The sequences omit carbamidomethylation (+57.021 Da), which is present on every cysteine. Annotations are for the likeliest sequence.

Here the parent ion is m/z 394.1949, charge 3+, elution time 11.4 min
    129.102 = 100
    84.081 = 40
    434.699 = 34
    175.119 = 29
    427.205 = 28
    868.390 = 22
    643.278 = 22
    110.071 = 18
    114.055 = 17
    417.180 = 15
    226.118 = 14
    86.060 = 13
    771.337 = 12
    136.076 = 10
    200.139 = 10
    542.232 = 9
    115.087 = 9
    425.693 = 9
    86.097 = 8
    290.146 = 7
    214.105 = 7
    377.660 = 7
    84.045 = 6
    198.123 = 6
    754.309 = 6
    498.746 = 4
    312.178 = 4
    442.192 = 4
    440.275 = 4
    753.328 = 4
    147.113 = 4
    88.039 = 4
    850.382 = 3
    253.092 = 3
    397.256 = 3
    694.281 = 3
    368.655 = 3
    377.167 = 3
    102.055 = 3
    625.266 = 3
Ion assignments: 84.045 -> immonium Q-NH3 | 84.081 -> immonium K-NH3 | 86.060 -> a1+ | 88.039 -> immonium D | 110.071 -> immonium H | 114.055 -> b1+ | 175.119 -> y1+ | 198.123 -> int. PQ-CO | 200.139 -> int. AK | 214.105 -> y3++ | 226.118 -> int. PQ | 253.092 -> int. DH | 290.146 -> y2+ | 377.167 -> y6-H2O++ | 377.660 -> y6-NH3++ | 425.693 -> y7-H2O++ | 427.205 -> y3+ | 434.699 -> y7++ | 442.192 -> int. PQTD | 498.746 -> y8++ | 542.232 -> y4+ | 625.266 -> y5-H2O+ | 643.278 -> y5+ | 694.281 -> int. PQTDHD | 753.328 -> y6-H2O+ | 754.309 -> y6-NH3+ | 771.337 -> y6+ | 850.382 -> y7-H2O+ | 868.390 -> y7+
Call: [+42.0106]-AAKPQTDHDR - near certain
Mods: acetylation on the N-terminus
Precursor mass error: -0.3 ppm
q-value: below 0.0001
Neutral mass: 1179.563 Da

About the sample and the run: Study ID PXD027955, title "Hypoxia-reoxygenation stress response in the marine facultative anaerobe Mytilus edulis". Organism of origin: Mytilus edulis. Conditions of this sample: material: digestive gland mitochondria; extract: phosphoprotein enrichment; treatment: hypoxia-reoxygenation (10 min anoxia, 15 min reoxygenation). The digest was prepared with trypsin. Instrument: Q Exactive.